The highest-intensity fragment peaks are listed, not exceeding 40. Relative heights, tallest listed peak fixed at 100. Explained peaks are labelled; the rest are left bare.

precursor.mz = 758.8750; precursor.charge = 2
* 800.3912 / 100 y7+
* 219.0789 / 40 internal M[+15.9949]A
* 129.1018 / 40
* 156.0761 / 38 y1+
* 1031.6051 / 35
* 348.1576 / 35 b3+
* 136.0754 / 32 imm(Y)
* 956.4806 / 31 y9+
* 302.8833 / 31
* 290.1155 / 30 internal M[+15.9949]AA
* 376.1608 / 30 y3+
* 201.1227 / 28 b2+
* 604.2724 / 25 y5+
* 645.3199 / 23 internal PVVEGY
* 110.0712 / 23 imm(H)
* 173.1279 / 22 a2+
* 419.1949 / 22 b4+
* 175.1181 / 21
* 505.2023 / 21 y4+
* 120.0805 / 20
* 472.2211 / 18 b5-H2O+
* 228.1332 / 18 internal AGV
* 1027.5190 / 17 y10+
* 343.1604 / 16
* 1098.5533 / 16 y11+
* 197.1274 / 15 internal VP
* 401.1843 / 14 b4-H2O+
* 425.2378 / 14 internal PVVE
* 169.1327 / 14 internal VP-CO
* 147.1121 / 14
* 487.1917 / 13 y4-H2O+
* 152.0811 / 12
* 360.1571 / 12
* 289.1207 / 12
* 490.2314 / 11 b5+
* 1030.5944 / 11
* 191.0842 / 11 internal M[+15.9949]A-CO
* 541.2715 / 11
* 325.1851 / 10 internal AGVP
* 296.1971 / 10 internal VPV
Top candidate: SIM[+15.9949]AAAGVPVVEGYH, probability 99%
Molecular formula: C67H105N17O21S | Calculated monoisotopic mass: 1515.7392 Da | Precursor error: -2.4 ppm | Matched intensity: 74% | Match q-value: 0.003 | Organism: Mus musculus | Observed mass: 1515.735 Da | Order not fixed by the main ion series: S1-I2, G7-V8, P9-V10, G13-Y14

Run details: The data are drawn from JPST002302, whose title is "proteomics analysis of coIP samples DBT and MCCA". Sample organism: Mus musculus. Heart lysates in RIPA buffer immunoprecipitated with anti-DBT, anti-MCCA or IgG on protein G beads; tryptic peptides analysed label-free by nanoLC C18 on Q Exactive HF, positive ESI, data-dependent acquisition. Sample conditions: genotype: wild type; treatment: anti-MCCA antibody pull-down. The digesting enzyme was trypsin. Peptides were fragmented with HCD.